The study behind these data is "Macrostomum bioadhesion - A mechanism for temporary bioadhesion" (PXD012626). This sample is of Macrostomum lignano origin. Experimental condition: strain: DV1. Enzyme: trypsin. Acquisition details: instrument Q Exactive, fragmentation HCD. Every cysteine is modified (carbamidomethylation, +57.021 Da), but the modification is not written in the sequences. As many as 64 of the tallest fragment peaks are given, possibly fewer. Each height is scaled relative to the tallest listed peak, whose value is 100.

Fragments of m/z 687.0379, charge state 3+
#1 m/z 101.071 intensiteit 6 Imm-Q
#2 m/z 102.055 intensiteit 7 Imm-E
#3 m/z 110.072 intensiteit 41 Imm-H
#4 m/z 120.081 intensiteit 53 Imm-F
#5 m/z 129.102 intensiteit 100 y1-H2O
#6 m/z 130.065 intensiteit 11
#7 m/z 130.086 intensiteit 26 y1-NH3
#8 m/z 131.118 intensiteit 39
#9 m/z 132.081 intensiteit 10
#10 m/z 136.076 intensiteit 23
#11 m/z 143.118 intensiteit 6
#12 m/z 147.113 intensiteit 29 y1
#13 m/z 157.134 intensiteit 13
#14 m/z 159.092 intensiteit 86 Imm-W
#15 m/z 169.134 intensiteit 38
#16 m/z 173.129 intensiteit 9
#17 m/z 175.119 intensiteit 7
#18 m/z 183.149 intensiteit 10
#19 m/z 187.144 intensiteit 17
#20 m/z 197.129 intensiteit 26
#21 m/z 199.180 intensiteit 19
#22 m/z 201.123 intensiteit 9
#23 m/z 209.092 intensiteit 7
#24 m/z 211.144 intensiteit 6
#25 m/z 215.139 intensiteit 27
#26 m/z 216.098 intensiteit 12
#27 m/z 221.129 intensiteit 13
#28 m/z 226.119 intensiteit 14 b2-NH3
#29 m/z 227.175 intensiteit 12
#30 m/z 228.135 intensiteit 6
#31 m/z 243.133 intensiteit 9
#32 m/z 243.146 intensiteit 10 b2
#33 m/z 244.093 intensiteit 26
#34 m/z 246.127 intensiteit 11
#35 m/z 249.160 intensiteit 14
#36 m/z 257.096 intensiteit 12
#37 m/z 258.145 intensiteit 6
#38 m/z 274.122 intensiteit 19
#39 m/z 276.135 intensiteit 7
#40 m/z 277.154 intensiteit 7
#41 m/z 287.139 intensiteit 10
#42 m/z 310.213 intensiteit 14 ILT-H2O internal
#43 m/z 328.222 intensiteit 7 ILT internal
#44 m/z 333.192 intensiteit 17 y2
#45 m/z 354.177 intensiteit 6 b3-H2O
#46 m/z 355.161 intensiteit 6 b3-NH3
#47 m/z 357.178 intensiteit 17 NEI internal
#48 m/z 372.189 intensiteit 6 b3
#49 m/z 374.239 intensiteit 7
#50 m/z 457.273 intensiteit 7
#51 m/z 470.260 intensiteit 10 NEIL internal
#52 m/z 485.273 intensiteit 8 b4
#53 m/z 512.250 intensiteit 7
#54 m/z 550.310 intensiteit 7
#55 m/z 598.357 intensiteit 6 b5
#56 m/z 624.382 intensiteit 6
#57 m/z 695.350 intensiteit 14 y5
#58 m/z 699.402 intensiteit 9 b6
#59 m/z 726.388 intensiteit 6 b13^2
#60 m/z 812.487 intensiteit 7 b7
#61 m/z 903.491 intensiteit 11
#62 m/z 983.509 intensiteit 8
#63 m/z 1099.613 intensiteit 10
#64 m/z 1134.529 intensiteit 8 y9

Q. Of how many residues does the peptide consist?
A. Its length is 17 residues.

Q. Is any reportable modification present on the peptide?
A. No reportable modification.

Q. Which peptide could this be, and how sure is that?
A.
* KNEILTLISTNHSQFWK	0.99